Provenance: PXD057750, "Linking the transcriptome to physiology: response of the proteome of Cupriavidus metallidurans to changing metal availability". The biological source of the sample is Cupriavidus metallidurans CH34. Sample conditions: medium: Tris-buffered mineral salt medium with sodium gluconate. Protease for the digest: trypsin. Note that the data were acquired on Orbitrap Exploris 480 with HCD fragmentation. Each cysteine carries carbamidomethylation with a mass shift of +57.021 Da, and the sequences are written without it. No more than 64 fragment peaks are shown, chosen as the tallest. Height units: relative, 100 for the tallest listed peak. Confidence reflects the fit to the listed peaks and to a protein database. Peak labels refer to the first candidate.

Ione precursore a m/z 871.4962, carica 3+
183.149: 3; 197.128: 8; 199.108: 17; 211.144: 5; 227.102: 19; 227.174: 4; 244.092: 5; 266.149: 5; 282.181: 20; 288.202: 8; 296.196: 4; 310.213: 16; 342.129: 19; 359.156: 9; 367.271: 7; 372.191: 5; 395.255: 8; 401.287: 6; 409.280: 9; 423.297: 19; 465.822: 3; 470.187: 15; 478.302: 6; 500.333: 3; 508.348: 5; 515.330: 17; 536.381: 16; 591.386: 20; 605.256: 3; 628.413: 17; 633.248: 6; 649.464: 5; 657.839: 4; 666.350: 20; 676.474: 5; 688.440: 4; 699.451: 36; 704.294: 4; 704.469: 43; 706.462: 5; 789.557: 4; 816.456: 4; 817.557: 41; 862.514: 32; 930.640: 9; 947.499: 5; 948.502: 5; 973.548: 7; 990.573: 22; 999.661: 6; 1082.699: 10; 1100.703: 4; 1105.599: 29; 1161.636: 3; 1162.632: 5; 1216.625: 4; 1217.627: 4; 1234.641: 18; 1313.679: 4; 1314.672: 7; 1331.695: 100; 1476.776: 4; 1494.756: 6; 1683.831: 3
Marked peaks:
288.20,y2
401.29,y3
515.33,y4
628.41,y5
699.45,y6
862.51,y7
990.57,y8
1105.60,y9
1234.64,y10
1331.70,y11
666.35,y11++
1494.76,y12
211.14,b2
282.18,b3
591.39,b6
704.47,b7
817.56,b8
930.64,b9
973.55,y8-NH3
1216.63,y10-H2O
1313.68,y11-H2O
1314.67,y11-NH3
657.84,y11-NH3++
999.66,b10-H2O
1100.70,b11-H2O
183.15,a2
676.47,a7
789.56,a8
197.13,internal PV
199.11,internal PE-CO
227.10,internal PE
227.17,internal LI
244.09,internal DQ
310.21,internal LPV
342.13,internal PED
423.30,internal LPVL
470.19,internal PEDQ
478.30,internal PALPV
536.38,internal PVLIL
633.25,internal PEDQY
1217.63,y10-H2O 13C
ID: LPALPVLILSTYPEDQYAINLIR [99%]
Mods: none; Chemical formula: C123H198N28O34; Calculated monoisotopic mass: 2611.4625 Da; Precursor error: +1.6 ppm; Explained intensity: 84%; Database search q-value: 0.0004; Neutral mass: 2611.467 Da; Residues whose order the peaks leave open: L1-P2, L4-V6, S10-T11, I22-R23